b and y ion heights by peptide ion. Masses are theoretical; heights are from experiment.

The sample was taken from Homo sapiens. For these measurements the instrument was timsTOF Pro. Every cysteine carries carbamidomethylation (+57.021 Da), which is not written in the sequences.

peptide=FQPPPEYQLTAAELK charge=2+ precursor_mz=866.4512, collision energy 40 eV
(260.197,79) [y2]
(276.134,100) [b2]
(389.239,58) [y3]
(460.277,67) [y4]
(470.240,73) [b4]
(531.314,54) [y5]
(745.445,17) [y7]
(1036.567,34) [y9]
(1100.541,8) [b9]
(1165.610,8) [y10]
(1262.663,49) [y11]
(1456.768,20) [y13]

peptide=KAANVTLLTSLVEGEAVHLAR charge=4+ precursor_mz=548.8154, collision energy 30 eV
(200.139,61) [b2]
(385.219,34) [b4]
(484.288,67) [b5]
(491.259,71) [y9^2+]
(496.299,87) [y4]
(540.793,59) [y10^2+]
(585.336,16) [b6]
(595.367,45) [y5]
(666.405,83) [y6]
(852.469,100) [y8]
(981.511,25) [y9]
(1080.580,50) [y10]
(1193.664,34) [y11]

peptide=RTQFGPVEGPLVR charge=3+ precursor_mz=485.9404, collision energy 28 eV
(258.156,11) [b2]
(274.187,17) [y2]
(344.182,30) [b6^2+]
(386.215,41) [b3]
(387.271,17) [y3]
(433.758,23) [y8^2+]
(484.324,24) [y4]
(533.283,34) [b4]
(541.346,34) [y5]
(590.305,100) [b5]
(670.388,54) [y6]
(769.457,33) [y7]
(786.426,27) [b7]
(866.509,21) [y8]
(915.468,17) [b8]
(923.531,14) [y9]
(972.490,11) [b9]

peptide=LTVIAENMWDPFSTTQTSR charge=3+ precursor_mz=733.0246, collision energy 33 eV
(314.207,100) [b3]
(363.199,52) [y3]
(427.292,31) [b4]
(464.230,69) [y8^2+]
(512.757,57) [y9^2+]
(570.270,55) [y10^2+]
(592.305,55) [y5]
(693.353,51) [y6]
(741.414,25) [b7]
(780.385,33) [y7]
(872.455,51) [b8]
(927.453,35) [y8]
(1024.506,34) [y9]
(1058.534,7) [b9]
(1139.533,33) [y10]
(1173.561,43) [b10]

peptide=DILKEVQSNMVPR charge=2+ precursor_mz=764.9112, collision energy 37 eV
(272.172,100) [y2]
(342.202,85) [b3]
(371.240,30) [y3]
(470.297,45) [b4]
(502.281,28) [y4]
(599.340,91) [b5]
(616.324,66) [y5]
(698.408,64) [b6]
(703.356,56) [y6]
(831.414,73) [y7]
(930.483,41) [y8]
(1059.525,87) [y9]
(1187.620,61) [y10]